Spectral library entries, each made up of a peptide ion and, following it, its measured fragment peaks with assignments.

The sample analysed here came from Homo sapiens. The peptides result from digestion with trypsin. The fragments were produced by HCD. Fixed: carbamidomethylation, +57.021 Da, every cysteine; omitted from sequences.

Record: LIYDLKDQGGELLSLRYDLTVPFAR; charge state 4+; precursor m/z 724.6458
120.081 | 18 imm F
129.102 | 38
133.086 | 5
136.075 | 25 imm Y
175.118 | 5 y1
185.164 | 12
199.180 | 100 a2
216.098 | 4
227.175 | 29 b2
242.185 | 6 int. LK
245.641 | 11 y4^2
279.096 | 10 int. YD
392.179 | 5 int. IYD
490.277 | 38 y4
573.813 | 4
635.303 | 5
681.340 | 5
702.844 | 4
719.394 | 30 y12^2
760.079 | 16 y20^3
775.932 | 32 y13^2
792.433 | 5
797.769 | 29 y21^3
803.470 | 5 y7
832.469 | 11 y14^2
832.971 | 13 y14^2 isotope
836.109 | 10 y22^3
884.797 | 10
890.467 | 74 y23^3
925.498 | 10 y16^2
928.152 | 5 y24^3
928.491 | 11 y24^3 isotope
954.015 | 32 y17^2
1010.035 | 8
1018.045 | 16 y18^2
1033.028 | 5
1075.569 | 41 y19^2
1076.063 | 59 y19^2 isotope
1139.603 | 11 y20^2
1145.595 | 9 b20-NH3^2
Conf.: secure, 99%